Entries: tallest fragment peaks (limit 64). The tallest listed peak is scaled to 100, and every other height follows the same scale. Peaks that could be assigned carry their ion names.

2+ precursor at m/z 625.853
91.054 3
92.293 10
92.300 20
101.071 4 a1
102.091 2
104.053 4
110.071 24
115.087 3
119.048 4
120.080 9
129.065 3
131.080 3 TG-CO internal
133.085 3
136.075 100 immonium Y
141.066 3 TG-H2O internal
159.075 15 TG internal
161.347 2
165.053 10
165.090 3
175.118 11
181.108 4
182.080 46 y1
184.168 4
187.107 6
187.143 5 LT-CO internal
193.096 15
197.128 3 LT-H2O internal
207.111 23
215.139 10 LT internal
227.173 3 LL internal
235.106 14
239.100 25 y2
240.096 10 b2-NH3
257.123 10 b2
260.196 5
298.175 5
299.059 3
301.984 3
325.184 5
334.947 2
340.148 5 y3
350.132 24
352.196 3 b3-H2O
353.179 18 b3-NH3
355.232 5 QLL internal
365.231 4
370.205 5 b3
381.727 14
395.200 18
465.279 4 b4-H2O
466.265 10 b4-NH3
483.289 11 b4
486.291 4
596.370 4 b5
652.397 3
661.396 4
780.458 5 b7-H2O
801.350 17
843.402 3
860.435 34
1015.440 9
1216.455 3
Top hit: QQLLLTTLTGY (confidence 0.99)
Modifications: none | Elemental formula: C57H95N13O18 | Explained intensity: 48% | Bonds covered: 7 of 10 | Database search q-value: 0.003 | Precursor neutral mass: 1249.691 Da | Peptide ends: one end was not made by the enzyme | Stretches of unproven order: T6-L8

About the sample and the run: Digestion was done with trypsin. Dissociation method: HCD.